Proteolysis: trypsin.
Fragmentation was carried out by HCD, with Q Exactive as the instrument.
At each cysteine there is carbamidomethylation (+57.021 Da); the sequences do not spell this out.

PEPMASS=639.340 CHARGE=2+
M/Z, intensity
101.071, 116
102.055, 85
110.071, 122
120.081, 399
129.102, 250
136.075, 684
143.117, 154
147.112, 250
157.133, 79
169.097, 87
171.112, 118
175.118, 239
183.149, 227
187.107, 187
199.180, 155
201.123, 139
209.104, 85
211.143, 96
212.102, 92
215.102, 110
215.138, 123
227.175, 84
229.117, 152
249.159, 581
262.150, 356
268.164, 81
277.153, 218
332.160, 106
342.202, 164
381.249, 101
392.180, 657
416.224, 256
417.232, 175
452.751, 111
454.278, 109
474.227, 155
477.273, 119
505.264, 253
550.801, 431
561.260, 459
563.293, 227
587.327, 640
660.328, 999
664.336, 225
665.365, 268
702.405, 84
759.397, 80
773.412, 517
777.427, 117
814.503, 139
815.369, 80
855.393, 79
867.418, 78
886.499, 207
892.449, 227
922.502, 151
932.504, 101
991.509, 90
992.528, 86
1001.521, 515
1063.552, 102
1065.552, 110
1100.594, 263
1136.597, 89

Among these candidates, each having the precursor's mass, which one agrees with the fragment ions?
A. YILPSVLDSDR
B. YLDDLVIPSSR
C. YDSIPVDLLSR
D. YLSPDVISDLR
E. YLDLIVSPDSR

YLDLIVSPDSR (E). Ion types: b and y; matched: 3 for A, 6 for B, 3 for C, 4 for D and 11 for E.

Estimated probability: 99%
Interpreted peaks: 660.328 y6, 136.075 Y immonium, 392.180 b3, 249.159 a2, 773.412 y7, 1001.521 y9, 561.260 y5, 262.150 y2, 505.264 b4, 175.118 y1, 277.153 b2, 886.499 y8, 187.107 internal-VS, 342.202 internal-LDL, 199.180 internal-LI-CO, 474.227 y4, 229.117 internal-LD, 201.123 internal-LD-CO, 169.097 internal-VS-H2O, 227.175 internal-LI